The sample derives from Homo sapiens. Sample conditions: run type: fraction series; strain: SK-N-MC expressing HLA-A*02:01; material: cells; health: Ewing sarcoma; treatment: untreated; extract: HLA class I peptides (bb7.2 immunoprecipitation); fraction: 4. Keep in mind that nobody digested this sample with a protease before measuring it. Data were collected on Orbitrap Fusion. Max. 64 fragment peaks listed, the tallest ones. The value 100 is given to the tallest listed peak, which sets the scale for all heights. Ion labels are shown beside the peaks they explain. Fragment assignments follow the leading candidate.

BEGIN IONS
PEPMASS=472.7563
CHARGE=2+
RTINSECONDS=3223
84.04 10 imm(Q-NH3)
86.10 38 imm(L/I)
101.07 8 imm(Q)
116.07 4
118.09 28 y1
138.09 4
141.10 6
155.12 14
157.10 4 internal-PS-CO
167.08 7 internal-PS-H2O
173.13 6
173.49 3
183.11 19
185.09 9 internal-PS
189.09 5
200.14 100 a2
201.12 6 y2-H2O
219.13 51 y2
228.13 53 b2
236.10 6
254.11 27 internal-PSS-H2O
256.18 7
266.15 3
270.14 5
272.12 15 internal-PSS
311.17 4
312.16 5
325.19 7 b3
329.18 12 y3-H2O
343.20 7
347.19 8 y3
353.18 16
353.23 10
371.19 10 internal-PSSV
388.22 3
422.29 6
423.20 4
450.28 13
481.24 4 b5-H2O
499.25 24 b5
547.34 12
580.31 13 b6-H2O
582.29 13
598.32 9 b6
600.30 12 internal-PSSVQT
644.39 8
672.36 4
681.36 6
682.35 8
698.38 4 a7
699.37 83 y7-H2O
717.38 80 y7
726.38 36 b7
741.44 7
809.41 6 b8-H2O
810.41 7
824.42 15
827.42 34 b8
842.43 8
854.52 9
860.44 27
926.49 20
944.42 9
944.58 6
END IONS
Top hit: NLPSSVQTV 0.99
Calculated monoisotopic mass: 943.4975 Da
Share of listed intensity explained: 69%
Bond coverage: 6 of 8
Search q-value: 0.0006
Source protein: E3 ubiquitin-protein ligase UBR4 (UBR4, Q5T4S7)
Protein positions: 1221-1229
Organism: Homo sapiens
Residues whose order the peaks leave open: N1-L2